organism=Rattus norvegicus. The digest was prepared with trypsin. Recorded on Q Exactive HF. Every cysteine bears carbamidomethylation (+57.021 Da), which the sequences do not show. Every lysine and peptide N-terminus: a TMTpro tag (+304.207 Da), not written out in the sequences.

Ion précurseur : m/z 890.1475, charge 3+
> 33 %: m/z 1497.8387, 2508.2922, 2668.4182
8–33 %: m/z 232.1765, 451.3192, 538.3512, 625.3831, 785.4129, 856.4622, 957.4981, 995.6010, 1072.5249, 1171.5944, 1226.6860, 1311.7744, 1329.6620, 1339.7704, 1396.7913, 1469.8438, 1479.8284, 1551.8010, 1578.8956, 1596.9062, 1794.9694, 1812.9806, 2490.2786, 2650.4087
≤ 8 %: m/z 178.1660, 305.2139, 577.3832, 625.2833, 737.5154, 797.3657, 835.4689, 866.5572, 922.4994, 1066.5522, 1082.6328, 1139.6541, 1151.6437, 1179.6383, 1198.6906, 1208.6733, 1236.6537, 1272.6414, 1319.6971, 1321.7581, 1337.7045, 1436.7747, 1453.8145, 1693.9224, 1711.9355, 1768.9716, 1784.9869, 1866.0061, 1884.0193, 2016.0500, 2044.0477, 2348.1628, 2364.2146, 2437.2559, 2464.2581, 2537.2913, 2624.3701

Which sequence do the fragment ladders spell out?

For precursor m/z 890.1475 and charge 3+: neutral mass 2667.421 Da.

y ions: C-terminus first, starting mass water plus a proton (19.018):
y1 451.3192: +432.3014 = K(+304.21)
y2 538.3512: +87.0320 = S
y3 625.3831: +87.0319 = S
y4 785.4129: +160.0298 = C(+57.02)
y6 957.4981: +172.0852 = perhaps A + T (order unknown)
y7 1072.5249: +115.0268 = D
y8 1171.5944: +99.0695 = V
y9 1272.6414: +101.0470 = T
y10 1329.6620: +57.0206 = G
Subtract the last y ion from the whole peptide (MH+): 1338.77 = an unassigned stretch

b ladder from the N-terminus, baseline proton = 1.007:
b1 737.5154: +736.5081 = K(+304.21) with the terminal +304.21
b2 866.5572: +129.0418 = E
b3 995.6010: +129.0438 = E
b4 1082.6328: +87.0318 = S
b5 1139.6541: +57.0213 = G
b6 1226.6860: +87.0319 = S
b7 1339.7704: +113.0844 = L/I
b8 1396.7913: +57.0209 = G
b9 1497.8387: +101.0474 = T
b10 1596.9062: +99.0675 = V
b11 1711.9355: +115.0293 = D
b12 1812.9806: +101.0451 = T
b13 1884.0193: +71.0387 = A
b14 2044.0477: +160.0284 = C(+57.02)
Remaining mass between the last b ion and MH+ - H2O: 606.37 = an unassigned stretch

Match = KEESGSLGTVDTACSSK, mass (calc.) = 2667.421 Da. These steps cannot tell L from I.

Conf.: secure, 99%
Annotation: 305.2139 is whole tag; 451.3192 is y1; 538.3512 is y2; 625.3831 is y3; 737.5154 is b1; 785.4129 is y4; 866.5572 is b2; 957.4981 is y6; 995.6010 is b3; 1072.5249 is y7; 1082.6328 is b4; 1139.6541 is b5; 1171.5944 is y8; 1198.6906 is a6; 1208.6733 is b6-H2O; 1226.6860 is b6; 1272.6414 is y9; 1311.7744 is a7; 1321.7581 is b7-H2O; 1329.6620 is y10; 1339.7704 is b7; 1396.7913 is b8; 1469.8438 is a9; 1479.8284 is b9-H2O; 1497.8387 is b9; 1578.8956 is b10-H2O; 1596.9062 is b10; 1693.9224 is b11-H2O; 1711.9355 is b11; 1784.9869 is a12; 1794.9694 is b12-H2O; 1812.9806 is b12; 1866.0061 is b13-H2O; 1884.0193 is b13; 2016.0500 is a14; 2044.0477 is b14; 2668.4182 is precursor